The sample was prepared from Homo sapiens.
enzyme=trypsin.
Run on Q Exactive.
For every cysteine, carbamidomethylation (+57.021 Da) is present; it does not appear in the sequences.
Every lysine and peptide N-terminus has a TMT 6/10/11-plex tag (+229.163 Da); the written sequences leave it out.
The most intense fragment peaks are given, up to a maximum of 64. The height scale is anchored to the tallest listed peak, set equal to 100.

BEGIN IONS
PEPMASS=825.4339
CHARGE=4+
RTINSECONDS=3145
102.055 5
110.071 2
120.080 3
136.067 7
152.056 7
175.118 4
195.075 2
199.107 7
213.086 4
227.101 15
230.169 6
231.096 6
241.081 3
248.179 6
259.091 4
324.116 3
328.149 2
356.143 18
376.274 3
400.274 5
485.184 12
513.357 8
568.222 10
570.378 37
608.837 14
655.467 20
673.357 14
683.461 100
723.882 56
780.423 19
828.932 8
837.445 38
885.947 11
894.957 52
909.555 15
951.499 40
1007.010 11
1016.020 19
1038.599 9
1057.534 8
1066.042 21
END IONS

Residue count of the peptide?
25 amino acid residues.

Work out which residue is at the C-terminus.
Arginine, symbol R.

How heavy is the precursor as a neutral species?
The neutral mass is 3297.706 Da, from (m/z − 1.00728) × 4.

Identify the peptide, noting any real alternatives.
GLLGLPEEETELDNLTEFNTAHNKR
Estimated probability: 99%

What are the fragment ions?
ion	m/z
imm. E	102.055
imm. H	110.071
imm. F	120.080
y1	175.118
int(PE-CO)	199.107
int(ET-H2O)	213.086
int(PE)	227.101
cleaved tag	230.169
int(ET)	231.096
int(EE-H2O)	241.081
int(EE)	259.091
int(PEE)	356.143
b2	400.274
int(PEEE)	485.184
b3	513.357
b4	570.378
y8++	608.837
a5	655.467
y9++	673.357
b5	683.461
y10++	723.882
y11++	780.423
y12-NH3++	828.932
y12++	837.445
y13-H2O++	885.947
y13++	894.957
b7	909.555
y14++	951.499
y15-H2O++	1007.010
y15++	1016.020
b8	1038.599
y16-H2O++	1057.534

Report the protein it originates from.
Nuclear inhibitor of protein phosphatase 1 (PPP1R8, Q12972), residues 152 to 176.